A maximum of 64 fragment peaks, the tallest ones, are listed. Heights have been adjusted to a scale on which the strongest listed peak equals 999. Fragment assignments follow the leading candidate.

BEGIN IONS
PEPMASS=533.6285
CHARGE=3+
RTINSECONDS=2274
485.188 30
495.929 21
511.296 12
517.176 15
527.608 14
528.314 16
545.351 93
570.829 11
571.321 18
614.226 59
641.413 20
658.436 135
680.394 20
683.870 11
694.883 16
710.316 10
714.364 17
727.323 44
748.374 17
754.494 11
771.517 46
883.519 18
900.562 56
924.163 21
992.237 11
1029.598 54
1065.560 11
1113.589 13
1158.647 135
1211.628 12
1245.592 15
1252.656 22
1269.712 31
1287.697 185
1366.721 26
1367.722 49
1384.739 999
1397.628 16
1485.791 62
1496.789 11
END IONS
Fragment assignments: 545.351 y4; 658.436 y5 +L; 771.517 y6 +I; 900.562 y7 +E; 1029.598 y8 +E; 1158.647 y9 +E; 1287.697 y10 +E; 1384.739 y11 +P; 1485.791 y12 +T; 641.413 y5-NH3; 754.494 y6-NH3; 1366.721 y11-H2O; 1367.722 y11-NH3; 683.870 y11-H2O²⁺; 485.188 int. PEEE; 517.176 int. EEEE; 614.226 int. PEEEE
Top candidate: LTPEEEEILNKKR
Est. probability: 99%
Also possible: none in contention
Mods: none; Calculated mass: 1597.8675 Da; Error: -2.4 ppm; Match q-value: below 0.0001; Taxon: Homo sapiens

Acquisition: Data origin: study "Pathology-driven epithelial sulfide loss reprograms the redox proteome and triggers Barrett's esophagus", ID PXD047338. organism=Homo sapiens. The sample: material: esophageal biopsy. Cleavage enzyme: trypsin. Analysis was carried out on timsTOF Pro 2.